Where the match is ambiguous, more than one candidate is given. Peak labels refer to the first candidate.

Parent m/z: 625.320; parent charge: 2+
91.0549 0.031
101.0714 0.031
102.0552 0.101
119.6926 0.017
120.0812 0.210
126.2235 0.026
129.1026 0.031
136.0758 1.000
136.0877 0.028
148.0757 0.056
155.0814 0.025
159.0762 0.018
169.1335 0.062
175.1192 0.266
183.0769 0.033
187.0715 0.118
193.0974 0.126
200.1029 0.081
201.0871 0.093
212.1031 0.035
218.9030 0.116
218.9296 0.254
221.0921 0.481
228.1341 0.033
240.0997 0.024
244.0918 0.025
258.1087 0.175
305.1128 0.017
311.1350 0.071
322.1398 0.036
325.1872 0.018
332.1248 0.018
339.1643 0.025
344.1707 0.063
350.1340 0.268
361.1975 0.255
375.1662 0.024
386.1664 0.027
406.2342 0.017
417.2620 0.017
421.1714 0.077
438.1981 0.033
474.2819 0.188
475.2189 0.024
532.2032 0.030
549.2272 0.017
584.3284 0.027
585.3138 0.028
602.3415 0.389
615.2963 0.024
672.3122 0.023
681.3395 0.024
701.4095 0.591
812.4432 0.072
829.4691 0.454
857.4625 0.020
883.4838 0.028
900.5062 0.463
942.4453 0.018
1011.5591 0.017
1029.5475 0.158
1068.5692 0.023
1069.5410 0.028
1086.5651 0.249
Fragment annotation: 175.1192 y1, 361.1975 y2, 474.2819 y3, 602.3415 y4, 701.4095 y5, 829.4691 y6, 900.5062 y7, 1029.5475 y8, 1086.5651 y9, 221.0921 b2, 350.1340 b3, 421.1714 b4, 549.2272 b5, 344.1707 y2-NH3, 584.3284 y4-H2O, 585.3138 y4-NH3, 812.4432 y6-NH3, 883.4838 y7-NH3, 1069.5410 y9-NH3, 332.1248 b3-H2O, 532.2032 b5-NH3, 193.0974 a2, 322.1398 a3, 159.0762 internal-GE-CO, 183.0769 internal-EA-H2O, 187.0715 internal-GE, 200.1029 internal-AQ, 201.0871 internal-EA, 228.1341 internal-QV, 240.0997 internal-GEA-H2O, 258.1087 internal-GEA, 386.1664 internal-GEAQ, 101.0714 imm Q, 102.0552 imm E, 136.0758 imm Y
Best candidate: YGEAQVQIWR (confident, 99%)
Mods: none
Elemental formula: C57H84N16O16
Theoretical neutral mass: 1248.6251 Da
Share of listed intensity explained: 82%
Bond coverage: 9 of 9
Order taken from the database: none

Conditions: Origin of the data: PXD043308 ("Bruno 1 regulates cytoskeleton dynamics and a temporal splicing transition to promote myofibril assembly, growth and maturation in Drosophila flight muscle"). Biological source: Drosophila melanogaster. Sample details: material: flight muscle. The sample was digested using trypsin. Fragmentation by HCD; spectra measured on Q Exactive HF.